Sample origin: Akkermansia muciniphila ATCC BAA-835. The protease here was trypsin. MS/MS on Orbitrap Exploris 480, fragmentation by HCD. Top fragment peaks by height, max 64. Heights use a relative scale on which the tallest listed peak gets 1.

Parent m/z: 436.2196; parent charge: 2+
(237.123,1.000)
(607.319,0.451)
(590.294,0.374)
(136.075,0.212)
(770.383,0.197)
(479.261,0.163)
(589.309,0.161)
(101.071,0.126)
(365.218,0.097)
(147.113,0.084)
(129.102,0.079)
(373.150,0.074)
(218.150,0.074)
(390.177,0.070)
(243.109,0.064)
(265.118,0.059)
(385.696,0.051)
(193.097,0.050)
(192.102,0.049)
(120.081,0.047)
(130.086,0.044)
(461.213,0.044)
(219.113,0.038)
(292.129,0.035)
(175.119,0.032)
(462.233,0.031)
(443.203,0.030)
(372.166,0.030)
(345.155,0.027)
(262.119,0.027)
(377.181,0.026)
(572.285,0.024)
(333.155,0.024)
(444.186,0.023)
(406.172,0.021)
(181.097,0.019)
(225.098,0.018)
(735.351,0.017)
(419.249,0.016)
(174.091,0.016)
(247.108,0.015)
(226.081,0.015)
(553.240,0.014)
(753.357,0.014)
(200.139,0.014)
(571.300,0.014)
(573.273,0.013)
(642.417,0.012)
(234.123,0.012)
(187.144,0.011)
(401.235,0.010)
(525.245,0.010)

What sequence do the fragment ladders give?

For the precursor at m/z 436.2196 in charge state 2+, the neutral mass is 870.425 Da.

y-ion ladder, read starting at the C-terminus, from H2O plus a proton (19.018):
y1 147.113: +128.095 = K
y2 218.150: +71.037 = A
y3 365.218: +147.068 = F
y4 479.261: +114.043 = N
y5 607.319: +128.058 = Q
y6 770.383: +163.064 = Y
Whole peptide (MH+) minus the last y ion: 101.05 = T

The matched sequence, TYQNFAK, has a theoretical mass of 870.424 Da.

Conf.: 99%
Identified fragments: 237.123 a2+, 607.319 y5+, 590.294 y5-NH3+, 136.075 imm Y, 770.383 y6+, 479.261 y4+, 101.071 imm Q, 365.218 y3+, 147.113 y1+, 129.102 y1-H2O+, 218.150 y2+, 390.177 internal QNF, 243.109 internal QN, 265.118 b2+, 385.696 y6++, 120.081 imm F, 130.086 y1-NH3+, 461.213 internal QNFA, 219.113 internal FA, 292.129 internal YQ, 462.233 y4-NH3+, 262.119 internal NF, 377.181 y6-NH3++, 333.155 internal NFA, 406.172 internal YQN, 247.108 b2-H2O+, 553.240 internal YQNF, 753.357 y6-NH3+, 200.139 y2-H2O+, 234.123 internal NF-CO